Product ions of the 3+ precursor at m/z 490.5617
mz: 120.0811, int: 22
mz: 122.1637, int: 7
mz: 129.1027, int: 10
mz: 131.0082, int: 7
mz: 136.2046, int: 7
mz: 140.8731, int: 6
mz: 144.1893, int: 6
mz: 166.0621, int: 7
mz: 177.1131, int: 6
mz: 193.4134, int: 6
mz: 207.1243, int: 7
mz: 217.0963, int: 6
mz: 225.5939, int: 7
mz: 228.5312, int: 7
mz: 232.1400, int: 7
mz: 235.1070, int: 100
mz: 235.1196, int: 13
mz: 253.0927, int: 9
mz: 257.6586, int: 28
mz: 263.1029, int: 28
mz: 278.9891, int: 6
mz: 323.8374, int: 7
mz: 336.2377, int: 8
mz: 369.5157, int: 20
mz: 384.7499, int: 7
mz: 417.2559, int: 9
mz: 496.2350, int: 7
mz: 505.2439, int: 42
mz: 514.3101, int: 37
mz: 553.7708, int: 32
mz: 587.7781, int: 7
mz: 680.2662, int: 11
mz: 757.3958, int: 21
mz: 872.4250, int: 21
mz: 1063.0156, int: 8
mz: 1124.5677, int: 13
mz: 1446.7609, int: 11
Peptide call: DFTPHDNEPGKGR
Chance of being right: 0.99
Also possible: none
Molecular formula: C62H92N20O22
Backbone bonds with an ion: 8 of 12
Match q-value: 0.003
Species: Homo sapiens
Precursor neutral mass: 1468.663 Da
Explained peaks:
mz: 120.0811, int: 22 <immonium F>
mz: 122.1637, int: 7 <none>
mz: 129.1027, int: 10 <none>
mz: 131.0082, int: 7 <none>
mz: 136.2046, int: 7 <none>
mz: 140.8731, int: 6 <none>
mz: 144.1893, int: 6 <none>
mz: 166.0621, int: 7 <none>
mz: 177.1131, int: 6 <none>
mz: 193.4134, int: 6 <none>
mz: 207.1243, int: 7 <PH-CO internal>
mz: 217.0963, int: 6 <none>
mz: 225.5939, int: 7 <none>
mz: 228.5312, int: 7 <none>
mz: 232.1400, int: 7 <y2>
mz: 235.1070, int: 100 <a2>
mz: 235.1196, int: 13 <PH internal>
mz: 253.0927, int: 9 <HD internal>
mz: 257.6586, int: 28 <y5²⁺>
mz: 263.1029, int: 28 <b2>
mz: 278.9891, int: 6 <none>
mz: 323.8374, int: 7 <none>
mz: 336.2377, int: 8 <none>
mz: 369.5157, int: 20 <y10³⁺>
mz: 384.7499, int: 7 <none>
mz: 417.2559, int: 9 <y4>
mz: 496.2350, int: 7 <y9-H2O²⁺>
mz: 505.2439, int: 42 <y9²⁺>
mz: 514.3101, int: 37 <y5>
mz: 553.7708, int: 32 <y10²⁺>
mz: 587.7781, int: 7 <none>
mz: 680.2662, int: 11 <none>
mz: 757.3958, int: 21 <y7>
mz: 872.4250, int: 21 <y8>
mz: 1063.0156, int: 8 <none>
mz: 1124.5677, int: 13 <none>
mz: 1446.7609, int: 11 <none>

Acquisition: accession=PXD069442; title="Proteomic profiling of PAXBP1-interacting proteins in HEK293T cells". The sample derives from Homo sapiens. Experimental condition: strain: HEK293T; material: cells; extract: in-gel tryptic digest of gel slices. The peptides result from digestion with trypsin. Data were collected with HCD fragmentation on Orbitrap Fusion.